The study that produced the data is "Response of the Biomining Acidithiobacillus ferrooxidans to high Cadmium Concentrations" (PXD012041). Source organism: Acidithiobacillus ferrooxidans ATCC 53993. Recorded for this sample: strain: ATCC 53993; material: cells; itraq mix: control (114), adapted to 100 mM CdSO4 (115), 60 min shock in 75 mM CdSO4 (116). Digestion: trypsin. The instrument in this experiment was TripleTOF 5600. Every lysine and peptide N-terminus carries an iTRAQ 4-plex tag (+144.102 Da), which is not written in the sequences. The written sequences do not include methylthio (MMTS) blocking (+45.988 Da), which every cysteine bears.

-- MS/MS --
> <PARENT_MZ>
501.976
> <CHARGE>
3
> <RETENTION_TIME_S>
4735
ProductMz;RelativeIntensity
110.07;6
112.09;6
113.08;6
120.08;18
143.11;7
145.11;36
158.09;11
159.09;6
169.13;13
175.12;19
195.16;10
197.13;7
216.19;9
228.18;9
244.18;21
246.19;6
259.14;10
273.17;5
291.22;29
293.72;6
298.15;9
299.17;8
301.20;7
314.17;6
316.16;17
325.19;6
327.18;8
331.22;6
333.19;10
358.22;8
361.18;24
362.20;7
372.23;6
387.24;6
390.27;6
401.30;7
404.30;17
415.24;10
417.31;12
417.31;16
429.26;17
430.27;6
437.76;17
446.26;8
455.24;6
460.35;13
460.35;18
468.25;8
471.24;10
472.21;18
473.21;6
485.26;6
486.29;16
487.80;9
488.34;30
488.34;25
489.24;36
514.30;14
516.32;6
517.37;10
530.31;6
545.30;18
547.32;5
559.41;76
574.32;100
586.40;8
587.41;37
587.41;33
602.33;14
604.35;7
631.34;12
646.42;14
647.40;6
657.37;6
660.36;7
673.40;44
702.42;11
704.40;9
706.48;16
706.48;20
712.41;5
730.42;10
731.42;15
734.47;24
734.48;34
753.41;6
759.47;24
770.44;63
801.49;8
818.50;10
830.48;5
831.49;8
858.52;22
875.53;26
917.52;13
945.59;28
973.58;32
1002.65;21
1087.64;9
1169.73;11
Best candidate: KAVFPVAGLGTR
Estimated confidence: 0.99
Modifications: only the fixed ones
Calculated monoisotopic mass: 1502.9177 Da
Explained intensity: 37%
Backbone bonds with an ion: 9 of 11
Observed mass: 1502.906 Da
Order not shown by the fragments: A7-G8, G10-T11
Peak labels: 175.12 is y1 | 333.19 is y3 | 446.26 is y4 | 574.32 is y6 | 673.40 is y7 | 770.44 is y8 | 917.52 is y9 | 1087.64 is y11 | 417.31 is b1 | 488.34 is b2 | 587.41 is b3 | 734.48 is b4 | 158.09 is y1-17 | 259.14 is y2-17 | 316.16 is y3-17 | 753.41 is y8-17 | 460.35 is a2 | 559.41 is a3 | 706.48 is a4 | 325.19 is int PVAG | 415.24 is int AVFP | 120.08 is imm. F